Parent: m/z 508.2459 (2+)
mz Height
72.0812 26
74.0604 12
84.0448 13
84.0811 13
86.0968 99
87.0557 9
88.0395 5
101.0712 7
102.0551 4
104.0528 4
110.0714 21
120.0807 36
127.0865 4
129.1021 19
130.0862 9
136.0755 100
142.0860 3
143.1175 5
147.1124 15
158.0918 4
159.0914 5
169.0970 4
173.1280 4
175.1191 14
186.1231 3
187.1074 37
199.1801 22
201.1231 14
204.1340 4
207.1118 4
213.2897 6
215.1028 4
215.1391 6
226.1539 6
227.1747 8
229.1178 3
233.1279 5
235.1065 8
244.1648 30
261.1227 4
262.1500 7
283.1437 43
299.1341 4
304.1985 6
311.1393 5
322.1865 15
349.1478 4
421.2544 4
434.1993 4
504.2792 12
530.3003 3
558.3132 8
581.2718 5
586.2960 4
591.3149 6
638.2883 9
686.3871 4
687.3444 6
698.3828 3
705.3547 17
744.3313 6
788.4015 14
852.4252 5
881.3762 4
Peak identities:
147.1124 → y1
244.1648 → y2
504.2792 → y4
591.3149 → y5
705.3547 → y6
852.4252 → y7
311.1393 → b2
129.1021 → y1-18
130.0862 → y1-17
226.1539 → y2-18
687.3444 → y6-18
283.1437 → a2
299.1341 → int NSP
349.1478 → int FNS
84.0811 → Imm-K-17
87.0557 → Imm-N
120.0807 → Imm-F
136.0755 → Imm-Y
Suggested sequence: YFNSPYPK
Match probability: 99%
Mods: none
Chemical formula: C50H66N10O13
Error: -3.8 ppm
Matched intensity: 42%
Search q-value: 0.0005
Peptide ends: one end was not made by the enzyme
Residues the ladder does not order: P5-Y6

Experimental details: Species listed for the study: Callithrix jacchus and Mus musculus. Conditions of this sample: health: normal; time: adult; extract: postsynaptic density fraction. Peptides were generated by digestion with trypsin. Recorded with HCD fragmentation (instrument: Q Exactive HF-X).